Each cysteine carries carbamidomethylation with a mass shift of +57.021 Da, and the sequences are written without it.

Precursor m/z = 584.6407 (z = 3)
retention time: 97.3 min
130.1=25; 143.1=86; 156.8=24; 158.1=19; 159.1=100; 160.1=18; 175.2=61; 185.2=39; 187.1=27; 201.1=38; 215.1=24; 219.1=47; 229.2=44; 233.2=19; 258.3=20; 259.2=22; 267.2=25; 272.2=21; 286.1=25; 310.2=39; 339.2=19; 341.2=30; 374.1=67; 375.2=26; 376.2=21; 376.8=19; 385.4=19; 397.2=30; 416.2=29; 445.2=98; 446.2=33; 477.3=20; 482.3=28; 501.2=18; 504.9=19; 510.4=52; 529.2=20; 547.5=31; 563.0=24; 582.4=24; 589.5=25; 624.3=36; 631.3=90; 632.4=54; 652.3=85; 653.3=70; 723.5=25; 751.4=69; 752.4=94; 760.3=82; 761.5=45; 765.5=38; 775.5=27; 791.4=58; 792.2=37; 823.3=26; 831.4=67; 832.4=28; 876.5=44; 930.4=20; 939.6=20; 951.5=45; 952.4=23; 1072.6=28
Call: AVPPDSIAAVAEWAAQR
Certainty: 99%
Mods: none | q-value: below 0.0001 | Taxon: Mycolicibacterium smegmatis | Residues the ladder does not order: A1-V2, P3-I7, A15-Q16
Fragment assignments:
143.1: a2
158.1: y1-NH3
159.1: imm W
175.2: y1
286.1: y2-NH3
374.1: y3
416.2: y7++
445.2: y4
446.2: y4 M+1
501.2: y9++
631.3: y5
751.4: b8
760.3: y6
761.5: y6 M+1
791.4: y15++
831.4: y7
832.4: y7 M+1
930.4: y8
1072.6: y10

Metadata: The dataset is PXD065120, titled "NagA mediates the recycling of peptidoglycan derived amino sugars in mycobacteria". Organism: Mycolicibacterium smegmatis. The sample: material: whole cells; medium: Middlebrook 7H9; time: mid-exponential phase (OD600 0.8); genotype: wild type. Digestion enzyme: trypsin. Instrument used: Orbitrap Fusion. MS2 resolution: low (0.5 m/z tolerance).